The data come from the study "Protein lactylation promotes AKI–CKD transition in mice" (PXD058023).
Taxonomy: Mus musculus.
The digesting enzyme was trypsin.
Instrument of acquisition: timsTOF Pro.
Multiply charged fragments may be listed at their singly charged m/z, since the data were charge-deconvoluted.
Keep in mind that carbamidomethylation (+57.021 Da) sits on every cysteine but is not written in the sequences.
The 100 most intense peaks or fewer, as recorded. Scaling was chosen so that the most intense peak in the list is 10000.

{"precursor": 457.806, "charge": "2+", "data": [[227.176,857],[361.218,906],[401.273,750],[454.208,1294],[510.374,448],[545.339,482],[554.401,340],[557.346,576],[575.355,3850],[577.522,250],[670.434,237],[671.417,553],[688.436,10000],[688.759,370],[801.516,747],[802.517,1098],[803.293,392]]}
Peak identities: 361.218 -> y3; 575.355 -> y4; 688.436 -> y5; 801.516 -> y6; 227.176 -> b2; 554.401 -> b4; 557.346 -> y4-H2O; 670.434 -> y5-H2O; 671.417 -> y5-NH3
Sequences that fit:
  LLLK[hydroxyisobutyryl]SVR [0.85]
Modifications: hydroxyisobutyrylation on K4; Elemental formula: C42H79N11O11; Calculated monoisotopic mass: 913.5961 Da; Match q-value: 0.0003; Source protein: Pre-mRNA-processing factor 6 (Prpf6, Q91YR7); Residues: 296-302; Precursor neutral mass: 913.597 Da